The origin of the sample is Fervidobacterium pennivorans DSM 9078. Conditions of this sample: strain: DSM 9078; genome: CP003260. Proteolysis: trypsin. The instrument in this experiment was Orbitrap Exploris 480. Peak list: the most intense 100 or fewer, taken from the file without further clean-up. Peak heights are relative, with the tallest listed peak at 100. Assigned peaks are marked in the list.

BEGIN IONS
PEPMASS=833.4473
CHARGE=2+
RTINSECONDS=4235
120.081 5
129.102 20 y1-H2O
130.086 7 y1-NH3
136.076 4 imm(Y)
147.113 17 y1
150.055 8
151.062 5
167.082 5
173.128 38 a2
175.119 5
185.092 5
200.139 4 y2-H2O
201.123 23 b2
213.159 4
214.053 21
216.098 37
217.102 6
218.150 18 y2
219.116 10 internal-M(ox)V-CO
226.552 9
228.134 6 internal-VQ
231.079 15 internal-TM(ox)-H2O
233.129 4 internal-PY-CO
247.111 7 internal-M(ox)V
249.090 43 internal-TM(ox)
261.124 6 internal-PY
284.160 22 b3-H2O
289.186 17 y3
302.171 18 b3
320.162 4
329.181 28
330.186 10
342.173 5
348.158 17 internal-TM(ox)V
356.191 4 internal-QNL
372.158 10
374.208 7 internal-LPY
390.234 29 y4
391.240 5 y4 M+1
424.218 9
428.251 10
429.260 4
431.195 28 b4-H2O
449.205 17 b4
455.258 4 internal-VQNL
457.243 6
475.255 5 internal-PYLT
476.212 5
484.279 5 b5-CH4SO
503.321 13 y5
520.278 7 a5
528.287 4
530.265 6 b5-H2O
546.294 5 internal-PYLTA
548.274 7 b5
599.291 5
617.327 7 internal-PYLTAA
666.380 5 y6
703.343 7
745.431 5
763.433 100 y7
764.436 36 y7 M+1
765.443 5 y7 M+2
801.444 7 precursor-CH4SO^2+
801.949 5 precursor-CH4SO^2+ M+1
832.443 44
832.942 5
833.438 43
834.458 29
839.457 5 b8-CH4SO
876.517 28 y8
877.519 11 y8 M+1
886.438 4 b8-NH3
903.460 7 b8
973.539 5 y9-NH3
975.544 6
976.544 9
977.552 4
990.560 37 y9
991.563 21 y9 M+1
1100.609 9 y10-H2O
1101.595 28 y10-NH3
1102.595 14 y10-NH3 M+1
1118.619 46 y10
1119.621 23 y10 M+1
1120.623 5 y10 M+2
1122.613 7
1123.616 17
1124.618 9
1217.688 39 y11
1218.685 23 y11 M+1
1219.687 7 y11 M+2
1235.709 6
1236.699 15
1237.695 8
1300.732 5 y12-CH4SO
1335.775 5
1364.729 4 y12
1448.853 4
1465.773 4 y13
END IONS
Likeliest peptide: SITM(ox)VQNLPYLTAAK (very high, 99%)
Theoretical neutral mass: 1664.8807 Da; Precursor mass error: -0.4 ppm; Bond coverage: 13 of 14; Source protein: Thioredoxin reductase (Ferpe_1185, H9UCN5); Residues: 183-197; Taxon: Fervidobacterium pennivorans; Residues whose order the peaks leave open: S1-I2